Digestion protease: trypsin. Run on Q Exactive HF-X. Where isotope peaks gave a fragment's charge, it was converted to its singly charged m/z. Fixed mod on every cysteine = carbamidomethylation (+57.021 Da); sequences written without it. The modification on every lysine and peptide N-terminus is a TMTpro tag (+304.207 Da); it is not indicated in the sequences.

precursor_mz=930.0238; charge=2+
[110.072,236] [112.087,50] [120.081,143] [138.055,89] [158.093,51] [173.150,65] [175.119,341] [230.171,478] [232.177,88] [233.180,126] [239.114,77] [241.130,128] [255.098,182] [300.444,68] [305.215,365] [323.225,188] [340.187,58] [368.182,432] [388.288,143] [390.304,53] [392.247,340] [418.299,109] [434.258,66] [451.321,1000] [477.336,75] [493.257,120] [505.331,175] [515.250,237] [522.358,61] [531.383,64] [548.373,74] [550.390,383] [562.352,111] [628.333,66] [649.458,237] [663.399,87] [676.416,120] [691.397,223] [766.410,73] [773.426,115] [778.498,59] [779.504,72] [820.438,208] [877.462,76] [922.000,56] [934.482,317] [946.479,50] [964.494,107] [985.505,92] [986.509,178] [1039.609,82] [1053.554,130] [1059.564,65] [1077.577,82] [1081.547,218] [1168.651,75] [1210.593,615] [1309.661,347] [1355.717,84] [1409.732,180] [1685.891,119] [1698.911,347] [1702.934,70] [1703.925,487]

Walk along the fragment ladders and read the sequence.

The precursor at m/z 930.0238, charge 2+, has a neutral mass of 1858.033 Da.

y series, C-terminal residue first, counted from water plus a proton (19.018):
y1 451.321: +432.303 = K(+304.21)
y2 550.390: +99.069 = V
y3 649.458: +99.068 = V
y4 778.498: +129.040 = E
y6 1039.609: +261.111 = a gap consistent with F + N
y7 1168.651: +129.042 = E
Step from the last y ion to MH+: 690.39 = residues not identified by this step

Stepping through the b ions from the N-terminus, beginning from a proton (1.007):
b1 392.247: +391.240 = S with the terminal +304.21
b2 505.331: +113.084 = L/I
b3 562.352: +57.021 = G
b4 691.397: +129.045 = E
b5 820.438: +129.041 = E
b6 934.482: +114.044 = N
b7 1081.547: +147.065 = F
b8 1210.593: +129.046 = E
b9 1309.661: +99.068 = V
From the last b ion up to MH+ less water: 531.37 = a gap consistent with K(+304.21) + V

The matching sequence is SLGEENFEVVK, which has a calculated mass of 1858.033 Da. Telling L from I takes more than these masses.

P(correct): 99%
Identified fragments: {"120.081": "immonium F", "305.215": "whole tag", "392.247": "b1", "451.321": "y1", "477.336": "a2", "505.331": "b2", "550.390": "y2", "562.352": "b3", "649.458": "y3", "663.399": "a4", "691.397": "b4", "778.498": "y4", "820.438": "b5", "934.482": "b6", "1039.609": "y6", "1053.554": "a7", "1081.547": "b7", "1168.651": "y7", "1210.593": "b8", "1309.661": "b9"}